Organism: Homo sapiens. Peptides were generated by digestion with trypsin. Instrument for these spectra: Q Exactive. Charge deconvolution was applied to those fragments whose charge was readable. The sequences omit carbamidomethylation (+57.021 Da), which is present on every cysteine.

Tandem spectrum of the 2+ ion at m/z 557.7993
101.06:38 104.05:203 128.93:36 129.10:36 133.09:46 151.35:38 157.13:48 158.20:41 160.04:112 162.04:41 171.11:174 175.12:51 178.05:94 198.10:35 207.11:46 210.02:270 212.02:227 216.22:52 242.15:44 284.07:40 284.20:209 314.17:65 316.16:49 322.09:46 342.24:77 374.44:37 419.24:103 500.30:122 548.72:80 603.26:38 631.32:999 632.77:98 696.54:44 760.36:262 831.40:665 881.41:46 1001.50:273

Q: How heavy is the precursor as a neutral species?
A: The m/z less the proton mass (1.00728), all multiplied by 2, is 1113.584 Da.

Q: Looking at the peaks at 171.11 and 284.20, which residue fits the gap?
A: The gap is 113.09, which matches leucine or isoleucine (L/I), residue mass 113.08.

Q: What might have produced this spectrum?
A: LGLAEPDMLR [99%]

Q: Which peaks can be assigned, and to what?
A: 104.05 [Imm-M], 171.11 [b2], 175.12 [y1], 242.15 [int. GLA], 284.20 [b3], 314.17 [int. LAE], 316.16 [y5^2+], 419.24 [y3], 631.32 [y5], 760.36 [y6], 831.40 [y7], 1001.50 [y9]

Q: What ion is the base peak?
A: It is y5 at m/z 631.32: the last 5 residues (PDMLR), charge 1+.

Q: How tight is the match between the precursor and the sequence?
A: m/z (calc) = 557.7999; error = -1.1 ppm.